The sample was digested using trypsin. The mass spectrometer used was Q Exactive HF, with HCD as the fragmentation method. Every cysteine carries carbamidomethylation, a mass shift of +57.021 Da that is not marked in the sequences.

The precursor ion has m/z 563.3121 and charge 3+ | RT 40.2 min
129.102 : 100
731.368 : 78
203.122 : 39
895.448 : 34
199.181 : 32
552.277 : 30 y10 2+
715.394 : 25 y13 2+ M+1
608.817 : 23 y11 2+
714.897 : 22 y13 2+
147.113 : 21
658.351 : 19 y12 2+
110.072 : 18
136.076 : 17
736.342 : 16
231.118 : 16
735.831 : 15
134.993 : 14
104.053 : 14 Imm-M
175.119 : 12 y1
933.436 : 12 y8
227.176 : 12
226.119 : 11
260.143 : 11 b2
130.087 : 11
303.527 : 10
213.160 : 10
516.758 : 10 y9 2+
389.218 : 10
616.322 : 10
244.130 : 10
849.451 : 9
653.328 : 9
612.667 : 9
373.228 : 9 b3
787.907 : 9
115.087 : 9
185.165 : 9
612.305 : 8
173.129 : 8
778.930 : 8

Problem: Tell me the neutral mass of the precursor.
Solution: Taking the proton mass 1.00728 off the m/z and then multiplying by 3 gives 1686.914 Da.

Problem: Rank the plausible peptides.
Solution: MKLVIAVAQDKDSNR, 99%

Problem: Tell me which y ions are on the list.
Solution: y1, y8, y9, y10, y11, y12 and y13.

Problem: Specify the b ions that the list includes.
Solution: b2 and b3.

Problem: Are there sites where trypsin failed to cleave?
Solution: Yes: after K2 and K11 (2 in all).